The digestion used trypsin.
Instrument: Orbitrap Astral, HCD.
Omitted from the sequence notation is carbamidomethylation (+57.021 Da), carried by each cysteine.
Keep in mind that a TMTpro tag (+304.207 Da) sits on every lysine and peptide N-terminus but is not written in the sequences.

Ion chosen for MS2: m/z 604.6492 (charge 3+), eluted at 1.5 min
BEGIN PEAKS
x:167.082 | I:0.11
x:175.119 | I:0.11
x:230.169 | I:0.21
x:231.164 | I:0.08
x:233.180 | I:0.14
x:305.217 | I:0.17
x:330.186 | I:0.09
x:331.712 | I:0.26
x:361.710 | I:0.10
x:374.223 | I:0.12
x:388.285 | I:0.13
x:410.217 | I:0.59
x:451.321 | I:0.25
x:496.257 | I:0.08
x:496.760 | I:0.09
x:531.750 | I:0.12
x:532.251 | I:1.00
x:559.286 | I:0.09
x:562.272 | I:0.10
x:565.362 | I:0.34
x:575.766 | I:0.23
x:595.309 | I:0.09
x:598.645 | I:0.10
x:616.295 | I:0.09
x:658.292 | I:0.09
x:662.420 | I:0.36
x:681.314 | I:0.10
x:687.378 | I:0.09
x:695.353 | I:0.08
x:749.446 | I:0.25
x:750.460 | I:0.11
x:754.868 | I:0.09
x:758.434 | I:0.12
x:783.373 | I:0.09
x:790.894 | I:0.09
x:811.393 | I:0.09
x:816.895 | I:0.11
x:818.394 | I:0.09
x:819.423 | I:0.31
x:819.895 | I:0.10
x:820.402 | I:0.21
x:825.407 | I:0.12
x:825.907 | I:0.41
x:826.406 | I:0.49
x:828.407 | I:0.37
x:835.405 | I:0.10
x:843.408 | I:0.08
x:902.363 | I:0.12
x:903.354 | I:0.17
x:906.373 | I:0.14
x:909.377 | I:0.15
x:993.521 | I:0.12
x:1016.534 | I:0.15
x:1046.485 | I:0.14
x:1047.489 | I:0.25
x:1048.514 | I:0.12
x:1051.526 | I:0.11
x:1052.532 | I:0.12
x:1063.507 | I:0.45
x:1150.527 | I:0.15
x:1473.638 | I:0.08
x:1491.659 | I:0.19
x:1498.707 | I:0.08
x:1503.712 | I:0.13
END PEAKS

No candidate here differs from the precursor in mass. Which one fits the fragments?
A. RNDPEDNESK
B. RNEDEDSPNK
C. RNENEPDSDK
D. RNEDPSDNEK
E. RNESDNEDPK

Chosen: B (RNEDEDSPNK). Looking at matched b and y ions, we get 3 for A, 14 for B, 3 for C, 6 for D and 3 for E.

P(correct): 0.99
Fragment matches:
mz,ion
231.164,b1++
305.217,tag ion
331.712,y3++
410.217,b4++
451.321,y1+
532.251,b6++
565.362,y2+
575.766,b7++
598.645,prec-H2O+++
662.420,y3+
681.314,b9++
687.378,b3-NH3+
749.446,y4+
819.423,b4+
993.521,y6+
1046.485,b6-NH3+
1063.507,b6+
1150.527,b7+